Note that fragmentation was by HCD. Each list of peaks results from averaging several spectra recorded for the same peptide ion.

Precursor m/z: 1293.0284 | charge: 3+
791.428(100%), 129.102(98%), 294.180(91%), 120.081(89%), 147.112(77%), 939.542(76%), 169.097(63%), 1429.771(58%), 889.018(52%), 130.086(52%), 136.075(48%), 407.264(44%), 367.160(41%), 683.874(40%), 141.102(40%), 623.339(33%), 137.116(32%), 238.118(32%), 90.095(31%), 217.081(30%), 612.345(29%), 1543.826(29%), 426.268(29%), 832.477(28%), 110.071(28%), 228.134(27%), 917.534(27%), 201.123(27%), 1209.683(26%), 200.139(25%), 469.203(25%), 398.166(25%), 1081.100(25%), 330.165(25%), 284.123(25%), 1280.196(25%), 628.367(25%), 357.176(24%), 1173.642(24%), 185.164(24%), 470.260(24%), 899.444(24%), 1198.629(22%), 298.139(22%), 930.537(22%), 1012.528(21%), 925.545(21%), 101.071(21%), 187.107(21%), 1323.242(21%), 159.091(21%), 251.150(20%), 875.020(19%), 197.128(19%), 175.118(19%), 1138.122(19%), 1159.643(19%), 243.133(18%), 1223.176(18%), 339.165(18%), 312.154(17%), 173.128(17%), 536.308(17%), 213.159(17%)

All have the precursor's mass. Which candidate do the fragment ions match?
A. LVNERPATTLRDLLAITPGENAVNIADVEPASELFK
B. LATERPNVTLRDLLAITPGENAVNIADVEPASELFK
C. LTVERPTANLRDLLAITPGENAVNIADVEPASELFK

Option A, LVNERPATTLRDLLAITPGENAVNIADVEPASELFK. The b and y ions that match come to 19 for A, 17 for B and 17 for C.

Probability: 99%
Peaks accounted for: 120.081 [immonium F], 129.102 [y1-H2O], 130.086 [y1-NH3], 141.102 [internal PA-CO], 147.112 [y1], 169.097 [internal PA], 185.164 [a2], 200.139 [internal NI-CO], 213.159 [b2], 217.081 [internal SE], 228.134 [internal NI], 243.133 [internal EL], 284.123 [internal PGE], 294.180 [y2], 298.139 [internal EPA], 312.154 [internal SEL-H2O], 330.165 [internal SEL], 398.166 [internal PGEN], 407.264 [y3], 469.203 [internal PGENA], 536.308 [y4], 612.345 [b5], 623.339 [y5], 683.874 [b12^2], 791.428 [y7], 832.477 [b15^2], 889.018 [b16^2], 930.537 [b17-H2O^2], 939.542 [b17^2], 1081.100 [b20^2], 1138.122 [b21^2], 1173.642 [b22^2], 1223.176 [b23^2], 1280.196 [b24^2], 1429.771 [b27^2], 1543.826 [b29^2]